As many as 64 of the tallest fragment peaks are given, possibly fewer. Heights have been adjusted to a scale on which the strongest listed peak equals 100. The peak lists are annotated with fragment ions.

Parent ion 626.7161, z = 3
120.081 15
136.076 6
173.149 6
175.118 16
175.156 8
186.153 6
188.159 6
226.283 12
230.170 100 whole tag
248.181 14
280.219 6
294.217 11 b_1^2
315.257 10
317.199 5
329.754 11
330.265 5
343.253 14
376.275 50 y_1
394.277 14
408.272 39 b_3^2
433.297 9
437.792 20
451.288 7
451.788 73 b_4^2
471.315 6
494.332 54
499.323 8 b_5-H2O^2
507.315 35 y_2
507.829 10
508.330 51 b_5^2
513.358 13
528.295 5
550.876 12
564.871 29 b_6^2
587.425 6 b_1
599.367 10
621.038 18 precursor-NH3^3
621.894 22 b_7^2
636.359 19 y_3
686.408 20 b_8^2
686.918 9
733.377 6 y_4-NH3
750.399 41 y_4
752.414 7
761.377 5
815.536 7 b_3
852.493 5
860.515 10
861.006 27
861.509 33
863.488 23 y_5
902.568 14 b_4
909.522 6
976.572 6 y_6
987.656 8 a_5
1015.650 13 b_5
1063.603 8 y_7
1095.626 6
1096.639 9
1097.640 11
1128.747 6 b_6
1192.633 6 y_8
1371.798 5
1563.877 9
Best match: [+229.1629]-K[+229.1629]VESLLNEMK[+229.1629]
Posterior probability: 99%
Chemical formula: C75[13C]12H151N16[15N]3O23S; Monoisotopic mass: 1877.1265 Da; Precursor error: +0.0 ppm; Matched intensity: 58%; Taxon: Homo sapiens; Stretches of unproven order: none

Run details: Sampled organism(s): Homo sapiens. Proteins were proteolysed with trypsin. The measurements used Orbitrap Fusion as the mass spectrometer and HCD for fragmentation.